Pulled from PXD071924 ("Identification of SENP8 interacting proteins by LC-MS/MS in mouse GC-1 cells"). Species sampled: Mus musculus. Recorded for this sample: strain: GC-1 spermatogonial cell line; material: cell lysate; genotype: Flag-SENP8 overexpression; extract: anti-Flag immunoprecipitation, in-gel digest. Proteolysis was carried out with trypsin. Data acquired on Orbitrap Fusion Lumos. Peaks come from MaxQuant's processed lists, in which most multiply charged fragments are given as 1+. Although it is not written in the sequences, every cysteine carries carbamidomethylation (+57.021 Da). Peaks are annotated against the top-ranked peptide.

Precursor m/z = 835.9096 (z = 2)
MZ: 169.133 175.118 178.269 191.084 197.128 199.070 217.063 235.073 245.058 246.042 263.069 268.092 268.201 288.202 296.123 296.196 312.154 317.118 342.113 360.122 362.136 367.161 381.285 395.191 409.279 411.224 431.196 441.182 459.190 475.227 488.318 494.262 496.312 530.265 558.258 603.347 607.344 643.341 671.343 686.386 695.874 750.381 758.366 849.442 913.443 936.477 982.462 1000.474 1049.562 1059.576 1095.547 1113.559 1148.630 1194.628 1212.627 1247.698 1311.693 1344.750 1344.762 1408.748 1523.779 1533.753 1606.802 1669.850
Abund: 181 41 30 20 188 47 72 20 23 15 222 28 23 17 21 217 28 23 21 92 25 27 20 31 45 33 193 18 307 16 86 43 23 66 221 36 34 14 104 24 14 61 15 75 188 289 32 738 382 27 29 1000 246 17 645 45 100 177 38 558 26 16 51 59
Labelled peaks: y(1) at 175.118; y(2) at 288.202; y(4) at 488.318; y(5) at 603.347; y(6) at 750.381; y(7) at 913.443; y(8) at 1000.474; y(9) at 1113.559; y(10) at 1212.627; y(11) at 1311.693; y(12) at 1408.748; y(13) at 1523.779; b(2) at 263.069; b(3) at 360.122; b(4) at 459.190; b(5) at 558.258; b(6) at 671.343; y(6)-CH4SO at 686.386; y(7)-CH4SO at 849.442; y(8)-CH4SO at 936.477; y(8)-H2O at 982.462; y(9)-CH4SO at 1049.562; y(9)-H2O at 1095.547; y(10)-CH4SO at 1148.630; y(11)-CH4SO at 1247.698; y(12)-CH4SO at 1344.750; y(12)-H2O++ at 695.874; b(2)-CH4SO at 199.070; b(2)-H2O at 245.058; b(3)-CH4SO at 296.123; b(3)-H2O at 342.113; b(4)-CH4SO at 395.191; b(4)-H2O at 441.182; b(5)-CH4SO at 494.262; b(6)-CH4SO at 607.344; a(2) at 235.073; a(4) at 431.196; a(5) at 530.265; internal PV-CO at 169.133; internal PV at 197.128; internal PVV at 296.196; internal DPV at 312.154; internal PVVL at 409.279; internal DPVV at 411.224; internal PVVLS at 496.312
Rank 1: M[Oxidation]DPVVLSYM[Oxidation]DSLLR (99%)
Molecular formula: C72H119N17O24S2
Precursor mass error: -0.5 ppm
Matched intensity: 93%
Cleavages seen: 12 of 13
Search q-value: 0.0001
Source protein: Sentrin-specific protease 8 (Senp8, Q9D2Z4)
Protein positions: 1-14